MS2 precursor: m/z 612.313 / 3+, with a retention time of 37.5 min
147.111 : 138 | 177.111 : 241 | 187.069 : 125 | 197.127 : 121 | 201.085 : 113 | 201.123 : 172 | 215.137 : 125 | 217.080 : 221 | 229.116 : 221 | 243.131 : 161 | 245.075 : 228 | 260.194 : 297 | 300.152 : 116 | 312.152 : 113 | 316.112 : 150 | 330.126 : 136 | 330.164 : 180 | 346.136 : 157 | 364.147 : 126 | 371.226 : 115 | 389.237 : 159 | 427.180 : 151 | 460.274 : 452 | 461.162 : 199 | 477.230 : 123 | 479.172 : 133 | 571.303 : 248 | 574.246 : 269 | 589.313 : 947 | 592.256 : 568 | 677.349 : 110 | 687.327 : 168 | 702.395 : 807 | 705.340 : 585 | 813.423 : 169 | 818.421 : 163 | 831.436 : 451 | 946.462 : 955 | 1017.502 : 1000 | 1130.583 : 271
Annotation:
147.111 → y1 +K
260.194 → y2 +L
389.237 → y3 +E
460.274 → y4 +A
589.313 → y5 +E
702.395 → y6 +I
831.436 → y7 +E
946.462 → y8 +D
1017.502 → y9 +A
1130.583 → y10 +L
229.116 → b2 +LD
592.256 → b5 +FSE
705.340 → b6 +I
818.421 → b7 +L
371.226 → y3-H2O
571.303 → y5-H2O
813.423 → y7-H2O
574.246 → b5-H2O
687.327 → b6-H2O
201.123 → a2
677.349 → a6
187.069 → internal AD
201.085 → internal EA
215.137 → internal EI-CO
217.080 → internal SE
243.131 → internal EI
245.075 → internal DE
300.152 → internal LAD
312.152 → internal SEI-H2O
316.112 → internal ADE
330.126 → internal EAE
330.164 → internal SEI
346.136 → internal FSE-H2O
364.147 → internal FSE
477.230 → internal FSEI
479.172 → internal DFSE
Proposed sequence: LDFSEILADEIEAELK
Certainty: 0.99
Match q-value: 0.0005 | Precursor neutral mass: 1833.917 Da | Residues whose order the peaks leave open: L1-D2, F3-E5

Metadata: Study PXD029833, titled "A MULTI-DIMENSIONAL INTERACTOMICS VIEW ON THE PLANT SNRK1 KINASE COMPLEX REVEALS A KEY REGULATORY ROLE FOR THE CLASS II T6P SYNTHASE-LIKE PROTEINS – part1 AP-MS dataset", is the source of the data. This one is from Arabidopsis thaliana. The proteins underwent trypsin digestion.